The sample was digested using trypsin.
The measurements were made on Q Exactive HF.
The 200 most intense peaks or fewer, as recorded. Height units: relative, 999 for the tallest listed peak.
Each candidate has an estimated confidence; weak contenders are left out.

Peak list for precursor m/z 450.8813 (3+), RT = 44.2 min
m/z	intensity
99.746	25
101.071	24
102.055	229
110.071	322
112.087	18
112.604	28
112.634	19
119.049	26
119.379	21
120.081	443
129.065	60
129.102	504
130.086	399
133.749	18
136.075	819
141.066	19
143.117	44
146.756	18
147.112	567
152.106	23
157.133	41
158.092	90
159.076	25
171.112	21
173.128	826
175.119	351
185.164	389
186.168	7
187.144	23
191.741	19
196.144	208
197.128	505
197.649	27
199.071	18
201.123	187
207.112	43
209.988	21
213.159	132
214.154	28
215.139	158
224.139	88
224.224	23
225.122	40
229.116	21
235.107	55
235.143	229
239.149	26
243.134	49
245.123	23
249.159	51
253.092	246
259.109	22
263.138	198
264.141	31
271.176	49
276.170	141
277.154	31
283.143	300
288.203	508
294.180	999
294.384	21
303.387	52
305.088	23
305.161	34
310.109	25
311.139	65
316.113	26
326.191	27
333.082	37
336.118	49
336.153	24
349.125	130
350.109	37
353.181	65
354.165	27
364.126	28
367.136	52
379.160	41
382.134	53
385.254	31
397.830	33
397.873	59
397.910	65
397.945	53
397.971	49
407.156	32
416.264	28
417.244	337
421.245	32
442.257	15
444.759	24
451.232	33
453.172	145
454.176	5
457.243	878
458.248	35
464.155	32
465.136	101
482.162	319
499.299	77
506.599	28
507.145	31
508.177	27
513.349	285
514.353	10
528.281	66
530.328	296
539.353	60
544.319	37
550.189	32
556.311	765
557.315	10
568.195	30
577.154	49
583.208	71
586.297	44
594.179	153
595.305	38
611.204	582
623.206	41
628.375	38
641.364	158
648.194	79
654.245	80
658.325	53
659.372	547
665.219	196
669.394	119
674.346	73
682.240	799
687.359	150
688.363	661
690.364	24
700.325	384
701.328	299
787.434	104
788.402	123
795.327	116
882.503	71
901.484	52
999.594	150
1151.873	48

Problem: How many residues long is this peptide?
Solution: 11 residues long.

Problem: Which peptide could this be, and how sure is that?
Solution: NDHDEALVYFK
Confidence in the match: high, 99%
Could also be: none in contention

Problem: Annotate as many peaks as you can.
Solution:
y1 147.112
y2 294.180
y3 457.243
y4 556.311
y5 669.394
b3 367.136
b4 482.162
b5 611.204
b6 682.240
b7 795.327
y1-H2O 129.102
y1-NH3 130.086
y2-H2O 276.170
y2-NH3 277.154
b3-H2O 349.125
b3-NH3 350.109
b4-H2O 464.155
b4-NH3 465.136
b5-NH3 594.179
b6-NH3 665.219
a5 583.208
a6 654.245
internal LV-CO 185.164
internal LV 213.159
internal VY-CO 235.143
internal DH 253.092
internal VY 263.138
internal YF-CO 283.143
internal YF 311.139
internal DEA 316.113
internal HDE-H2O 364.126
internal HDE 382.134
internal HDEA 453.172
Imm-E 102.055
Imm-H 110.071
Imm-F 120.081
Imm-Y 136.075
internal LV-CO+i 186.168
internal VY+i 264.141
internal HDEA+i 454.176
y3+i 458.248
y4+i 557.315

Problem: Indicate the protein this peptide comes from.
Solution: peptidylprolyl isomerase (G4VD59), residues 355 to 365 (other genes whose proteins hold it: 2).

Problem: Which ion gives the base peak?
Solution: The ion y2 accounts for m/z 294.180: the last 2 residues (FK), charge 1+.